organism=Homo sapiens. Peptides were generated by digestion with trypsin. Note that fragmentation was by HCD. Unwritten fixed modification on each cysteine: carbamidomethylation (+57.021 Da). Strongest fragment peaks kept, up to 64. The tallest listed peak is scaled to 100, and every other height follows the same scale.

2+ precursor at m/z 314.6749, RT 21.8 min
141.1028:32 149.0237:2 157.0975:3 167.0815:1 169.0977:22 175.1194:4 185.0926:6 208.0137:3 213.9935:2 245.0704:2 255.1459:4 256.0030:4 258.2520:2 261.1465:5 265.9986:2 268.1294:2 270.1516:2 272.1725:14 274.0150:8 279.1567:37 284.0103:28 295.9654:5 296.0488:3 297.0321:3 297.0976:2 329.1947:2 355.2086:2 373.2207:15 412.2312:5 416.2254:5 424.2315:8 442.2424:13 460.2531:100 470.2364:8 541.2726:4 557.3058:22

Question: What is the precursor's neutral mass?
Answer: The expression (m/z − 1.00728) × 2 evaluates to 627.335 Da.

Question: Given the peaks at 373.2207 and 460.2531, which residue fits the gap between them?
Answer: With a residue mass of 87.0320, serine (S) matches the gap of 87.0324.

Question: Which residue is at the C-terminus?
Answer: R, arginine.

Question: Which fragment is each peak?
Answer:
141.1028 → a2
157.0975 → PS-CO internal
167.0815 → PS-H2O internal
169.0977 → b2
175.1194 → y1
185.0926 → PS internal
255.1459 → y2-NH3
270.1516 → y5-H2O 2+
272.1725 → y2
279.1567 → y5 2+
355.2086 → y3-H2O
373.2207 → y3
442.2424 → y4-H2O
460.2531 → y4
557.3058 → y5

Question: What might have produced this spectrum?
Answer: APSTPR, high

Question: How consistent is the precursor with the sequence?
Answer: The calculated value is m/z 314.6743, and the resulting error is +1.9 ppm.

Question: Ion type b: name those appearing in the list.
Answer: b2.